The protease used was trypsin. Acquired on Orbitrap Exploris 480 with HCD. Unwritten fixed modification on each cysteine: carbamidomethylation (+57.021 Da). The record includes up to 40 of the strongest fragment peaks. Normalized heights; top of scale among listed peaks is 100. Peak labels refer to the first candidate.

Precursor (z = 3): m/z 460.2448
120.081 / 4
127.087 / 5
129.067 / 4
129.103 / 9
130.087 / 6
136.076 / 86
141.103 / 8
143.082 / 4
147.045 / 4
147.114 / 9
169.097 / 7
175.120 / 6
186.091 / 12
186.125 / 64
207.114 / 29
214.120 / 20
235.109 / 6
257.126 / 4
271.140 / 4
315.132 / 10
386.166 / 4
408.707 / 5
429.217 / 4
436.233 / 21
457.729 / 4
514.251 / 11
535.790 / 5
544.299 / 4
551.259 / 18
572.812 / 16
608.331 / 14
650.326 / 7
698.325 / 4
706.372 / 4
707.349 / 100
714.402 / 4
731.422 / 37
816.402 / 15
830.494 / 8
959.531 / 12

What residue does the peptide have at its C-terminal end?
The residue is lysine (K).

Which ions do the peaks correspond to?
- y1 +K, 147.114
- y6, 731.422
- y7 +V, 830.494
- y8 +E, 959.531
- y9++ +Q, 544.299
- y10++ +G, 572.812
- y11++ +A, 608.331
- b2 +YA, 235.109
- y1-H2O, 129.103
- y1-NH3, 130.087
- y6-NH3, 714.402
- y9-NH3++, 535.790
- a2, 207.114
- int AG, 129.067
- int AGQ, 257.126
- int GQE, 315.132
- int AGQE, 386.166
- imm(F), 120.081
- imm(Y), 136.076

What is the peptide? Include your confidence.
YAGQEVPRSPFK
Estimated probability: 0.99

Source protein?
Filamin-C isoform X1 (FLNC, A0ABM5GLI9, Pogona vitticeps), residues 1522 to 1533.

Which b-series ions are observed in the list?
b2.

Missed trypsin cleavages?
1, located after R8.

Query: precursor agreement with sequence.
The m/z should be 460.2420 in theory, so the error is +6.1 ppm.